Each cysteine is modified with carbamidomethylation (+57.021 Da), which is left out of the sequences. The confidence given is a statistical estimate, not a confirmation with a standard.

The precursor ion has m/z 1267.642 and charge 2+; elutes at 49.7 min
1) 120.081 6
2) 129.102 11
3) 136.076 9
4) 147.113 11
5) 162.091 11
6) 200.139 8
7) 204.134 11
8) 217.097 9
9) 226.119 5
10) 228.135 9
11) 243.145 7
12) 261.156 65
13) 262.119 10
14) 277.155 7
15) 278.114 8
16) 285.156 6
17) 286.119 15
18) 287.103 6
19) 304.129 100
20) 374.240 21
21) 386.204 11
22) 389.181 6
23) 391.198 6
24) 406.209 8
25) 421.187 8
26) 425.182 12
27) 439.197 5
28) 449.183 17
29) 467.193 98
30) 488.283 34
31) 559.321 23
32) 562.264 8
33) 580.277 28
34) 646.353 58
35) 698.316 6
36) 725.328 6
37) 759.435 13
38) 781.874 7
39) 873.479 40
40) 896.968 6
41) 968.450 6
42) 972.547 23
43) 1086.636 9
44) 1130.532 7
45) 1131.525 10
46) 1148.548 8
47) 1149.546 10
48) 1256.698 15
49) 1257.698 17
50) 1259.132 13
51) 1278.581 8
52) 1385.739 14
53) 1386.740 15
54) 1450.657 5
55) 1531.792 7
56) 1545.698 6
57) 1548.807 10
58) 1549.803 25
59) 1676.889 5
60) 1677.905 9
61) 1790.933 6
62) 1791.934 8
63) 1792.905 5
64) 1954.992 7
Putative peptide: no confident match

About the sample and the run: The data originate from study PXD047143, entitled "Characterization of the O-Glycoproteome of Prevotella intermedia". Taxonomy: Prevotella intermedia ATCC 25611 = DSM 20706. Cleaved with trypsin. MS/MS acquired on Orbitrap Fusion Lumos.